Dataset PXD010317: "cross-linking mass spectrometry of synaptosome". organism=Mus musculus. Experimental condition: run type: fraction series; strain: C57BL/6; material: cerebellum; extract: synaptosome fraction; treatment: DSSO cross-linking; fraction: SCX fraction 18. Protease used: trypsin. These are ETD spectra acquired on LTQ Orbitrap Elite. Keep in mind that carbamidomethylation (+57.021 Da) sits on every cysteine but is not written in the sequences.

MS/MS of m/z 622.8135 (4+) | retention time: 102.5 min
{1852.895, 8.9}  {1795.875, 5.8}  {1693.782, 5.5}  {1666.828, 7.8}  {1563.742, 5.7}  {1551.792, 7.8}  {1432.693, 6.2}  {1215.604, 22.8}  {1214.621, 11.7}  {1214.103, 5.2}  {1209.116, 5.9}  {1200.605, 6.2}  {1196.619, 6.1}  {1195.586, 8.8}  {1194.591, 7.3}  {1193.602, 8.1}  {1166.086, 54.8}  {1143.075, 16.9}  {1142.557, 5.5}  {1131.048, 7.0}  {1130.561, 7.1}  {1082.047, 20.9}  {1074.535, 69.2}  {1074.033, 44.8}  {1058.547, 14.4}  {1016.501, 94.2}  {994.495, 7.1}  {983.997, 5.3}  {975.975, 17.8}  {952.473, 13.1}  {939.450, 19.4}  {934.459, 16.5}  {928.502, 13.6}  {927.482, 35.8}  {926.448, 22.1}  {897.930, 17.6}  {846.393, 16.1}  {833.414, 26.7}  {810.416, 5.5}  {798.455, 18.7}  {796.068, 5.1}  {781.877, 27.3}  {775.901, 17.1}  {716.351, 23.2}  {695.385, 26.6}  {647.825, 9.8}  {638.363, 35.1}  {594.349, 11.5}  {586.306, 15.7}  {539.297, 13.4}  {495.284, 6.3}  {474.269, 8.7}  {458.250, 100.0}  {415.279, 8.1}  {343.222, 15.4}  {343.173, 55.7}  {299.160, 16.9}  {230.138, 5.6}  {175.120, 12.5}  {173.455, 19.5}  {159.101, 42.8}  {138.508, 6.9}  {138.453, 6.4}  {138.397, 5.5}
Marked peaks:
  175.120 y1
  474.269 y4
  159.101 z1
  230.138 z2
  343.222 z3
  458.250 z4
  586.306 z5
  798.455 z7
  1058.547 z9
  1195.586 z10
  775.901 z13++
  833.414 z14++
  897.930 z15++
  926.448 z16++
  975.975 z17++
  1142.557 z20++
  343.173 c3
  539.297 c5
  638.363 c6
  695.385 c7
  939.450 c9
  647.825 c12++
  716.351 c13++
  781.877 c14++
  846.393 c15++
  952.473 c17++
  1016.501 c18++
  1074.033 c19++
  1130.561 c20++
  1166.086 c21++
  1196.619 z10+H
  1551.792 z13+H
  1666.828 z14+H
  1795.875 z15+H
  1852.895 z16+H
  1074.535 c19++ isotope
Candidate sequences: {"STHVPVGEDQVQHMELVQDLAR": "99%"}
Modified residues: none
Formula: C105H170N32O36S
Calculated mass: 2487.2176 Da
Cleavages seen: 16 of 21
Source protein: Tryptophan--tRNA ligase, mitochondrial (Wars2, Q9CYK1)
Position in protein: 173-194
Organism: Mus musculus
Order taken from the database: S1-T2, V4-P5, Q10-Q12, L16-V17